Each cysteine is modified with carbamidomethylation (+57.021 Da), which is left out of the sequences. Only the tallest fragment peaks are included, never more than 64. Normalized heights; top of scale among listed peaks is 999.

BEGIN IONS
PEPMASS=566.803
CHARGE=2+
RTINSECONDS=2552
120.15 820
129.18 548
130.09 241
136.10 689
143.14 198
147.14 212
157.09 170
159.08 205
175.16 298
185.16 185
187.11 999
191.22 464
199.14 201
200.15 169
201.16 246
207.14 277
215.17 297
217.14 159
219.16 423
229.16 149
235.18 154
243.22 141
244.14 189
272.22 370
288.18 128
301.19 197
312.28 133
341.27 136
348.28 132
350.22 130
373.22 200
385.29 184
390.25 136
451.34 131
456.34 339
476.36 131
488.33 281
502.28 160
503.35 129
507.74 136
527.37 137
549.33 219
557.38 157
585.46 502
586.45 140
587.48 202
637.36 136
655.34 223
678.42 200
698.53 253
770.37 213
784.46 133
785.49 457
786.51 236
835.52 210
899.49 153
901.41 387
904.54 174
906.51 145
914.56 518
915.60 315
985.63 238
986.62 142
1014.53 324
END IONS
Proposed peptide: FAESLEAIPR [99%]
Backbone bonds with an ion: 9 of 9
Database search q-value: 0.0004
Residues the ladder does not order: none
Assigned peaks: {"y1": 175.16, "y2": 272.22, "y3": 385.29, "y4": 456.34, "y5": 585.46, "y6": 698.53, "y7": 785.49, "y8": 914.56, "y9": 985.63, "b2": 219.16, "b3": 348.28, "y1-18": 157.09, "b2-18": 201.16, "a2": 191.22, "y5+i": 586.45, "y7+i": 786.51, "y8+i": 915.60, "y9+i": 986.62}

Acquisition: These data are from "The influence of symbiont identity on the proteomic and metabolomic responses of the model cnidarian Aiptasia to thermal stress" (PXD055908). The sample material stems from Exaiptasia diaphana. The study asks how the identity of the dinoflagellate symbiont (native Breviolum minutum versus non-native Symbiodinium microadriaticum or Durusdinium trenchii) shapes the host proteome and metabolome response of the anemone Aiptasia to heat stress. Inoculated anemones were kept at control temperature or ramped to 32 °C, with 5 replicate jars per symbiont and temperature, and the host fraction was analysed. Experimental condition: material: host tissue fraction (symbionts removed). The digest was prepared with trypsin. Which instrument and fragmentation? Orbitrap Fusion Lumos and HCD. MS2 resolution: low (0.5 m/z tolerance).